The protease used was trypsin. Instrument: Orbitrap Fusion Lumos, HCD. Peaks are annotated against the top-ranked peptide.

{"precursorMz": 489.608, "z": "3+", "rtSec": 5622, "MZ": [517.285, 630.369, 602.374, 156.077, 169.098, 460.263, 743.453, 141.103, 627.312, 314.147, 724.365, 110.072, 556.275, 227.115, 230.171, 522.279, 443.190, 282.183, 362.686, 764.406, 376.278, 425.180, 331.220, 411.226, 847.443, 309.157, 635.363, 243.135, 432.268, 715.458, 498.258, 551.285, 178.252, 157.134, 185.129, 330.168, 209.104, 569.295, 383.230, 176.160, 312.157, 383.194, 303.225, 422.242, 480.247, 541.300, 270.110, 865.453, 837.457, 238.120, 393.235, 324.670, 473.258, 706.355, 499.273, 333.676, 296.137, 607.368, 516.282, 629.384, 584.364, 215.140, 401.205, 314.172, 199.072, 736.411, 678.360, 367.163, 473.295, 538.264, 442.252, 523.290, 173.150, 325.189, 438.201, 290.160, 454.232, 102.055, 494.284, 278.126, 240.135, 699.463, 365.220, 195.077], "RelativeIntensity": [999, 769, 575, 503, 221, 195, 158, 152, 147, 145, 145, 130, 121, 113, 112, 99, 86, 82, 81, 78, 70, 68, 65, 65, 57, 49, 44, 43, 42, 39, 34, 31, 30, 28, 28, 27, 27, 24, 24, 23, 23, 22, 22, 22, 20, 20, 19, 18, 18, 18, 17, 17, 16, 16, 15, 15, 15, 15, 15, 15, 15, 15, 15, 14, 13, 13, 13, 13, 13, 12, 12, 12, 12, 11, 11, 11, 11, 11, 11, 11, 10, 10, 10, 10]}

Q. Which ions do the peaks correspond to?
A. b3 at 517.285, b4 at 630.369, a4 at 602.374, y1 at 156.077, int PA at 169.098, b2 at 460.263, b5 at 743.453, int PA-CO at 141.103, y6 at 627.312, y3 at 314.147, y7 at 724.365, immonium H at 110.072, y5 at 556.275, y2 at 227.115, cleaved tag at 230.171, y4 at 443.190, int LPA at 282.183, y7²⁺ at 362.686, y4-H2O at 425.180, b1 at 331.220, int PALE at 411.226, int LE at 243.135, a2 at 432.268, a5 at 715.458, int PALES at 498.258, int AL-CO at 157.134, int AL at 185.129, int LES at 330.168, y2-H2O at 209.104, int PALESA at 569.295, int LES-H2O at 312.157, a1 at 303.225, y8 at 837.457, y7-H2O at 706.355, b3-H2O at 499.273, y3-H2O at 296.137, int LE-CO at 215.140, int ALES at 401.205, int ALE at 314.172, y5-H2O at 538.264, b2-H2O at 442.252, immonium E at 102.055

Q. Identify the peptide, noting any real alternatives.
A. {"(+229.16)-TEGILPALESAH": "high, 99%"}

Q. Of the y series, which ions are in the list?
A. y1, y2, y3, y4, y5, y6, y7 and y8.